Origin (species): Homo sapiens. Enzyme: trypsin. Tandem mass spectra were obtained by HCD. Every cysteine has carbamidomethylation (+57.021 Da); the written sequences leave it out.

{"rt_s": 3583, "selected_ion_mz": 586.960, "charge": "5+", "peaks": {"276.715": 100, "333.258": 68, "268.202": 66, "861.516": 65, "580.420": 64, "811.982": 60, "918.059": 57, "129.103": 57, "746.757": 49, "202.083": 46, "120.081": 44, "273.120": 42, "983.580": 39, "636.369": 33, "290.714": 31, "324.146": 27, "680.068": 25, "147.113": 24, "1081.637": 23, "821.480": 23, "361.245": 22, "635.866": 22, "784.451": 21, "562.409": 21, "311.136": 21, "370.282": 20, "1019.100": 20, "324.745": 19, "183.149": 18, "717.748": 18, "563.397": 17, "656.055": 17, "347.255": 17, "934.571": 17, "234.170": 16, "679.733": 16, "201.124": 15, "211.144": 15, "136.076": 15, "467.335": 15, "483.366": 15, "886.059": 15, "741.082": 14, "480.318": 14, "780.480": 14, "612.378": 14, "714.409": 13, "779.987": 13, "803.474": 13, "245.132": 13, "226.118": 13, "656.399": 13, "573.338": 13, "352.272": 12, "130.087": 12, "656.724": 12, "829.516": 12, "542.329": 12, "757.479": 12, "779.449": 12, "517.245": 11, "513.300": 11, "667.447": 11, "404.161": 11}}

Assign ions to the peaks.
y1 +K = 147.11 | y3 +TL = 361.25 | y7 = 821.48 | y8 +L = 934.57 | y9 +F = 1081.64 | y14 2+ = 811.98 | y16 2+ +LV = 918.06 | y16 3+ = 612.38 | y17 2+ +M = 983.58 | y17 3+ = 656.06 | y18 2+ +A = 1019.10 | y18 3+ = 679.73 | y19 3+ +N = 717.75 | y20 3+ +S = 746.76 | y21 3+ +I = 784.45 | b2 2+ +KK = 129.10 | b3 +I = 370.28 | b4 +P = 467.34 | b4 2+ = 234.17 | b5 +I = 580.42 | b5 2+ = 290.71 | b6 2+ +I = 347.26 | b16 2+ = 861.52 | y1-NH3 = 130.09 | y7-CH4SO = 757.48 | y7-H2O = 803.47 | y14-CH4SO 2+ = 779.99 | y16-CH4SO 2+ = 886.06 | b3-H2O = 352.27 | b5-H2O = 562.41 | b5-NH3 = 563.40 | int(IP-CO) = 183.15 | int(IS) = 201.12 | int(SN) = 202.08 | int(IP) = 211.14 | int(ML) = 245.13 | int(SNA) = 273.12 | int(SNAM) = 404.16 | F immonium = 120.08 | y18 3+ iso1 = 680.07

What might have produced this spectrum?
KKIPIISNAMLVGDKLKFLSM[+15.9949]LLTLK (99%)

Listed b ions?
b2, b3, b4, b5, b6 and b16.

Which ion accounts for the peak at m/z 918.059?
The peak at m/z 918.059 belongs to y16 2+, i.e. the last 16 residues (LVGDKLKFLSMLLTLK), charge 2+.

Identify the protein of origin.
Long-chain-fatty-acid--CoA ligase ACSBG2 (ACSBG2, Q5FVE4), residues 535 to 560.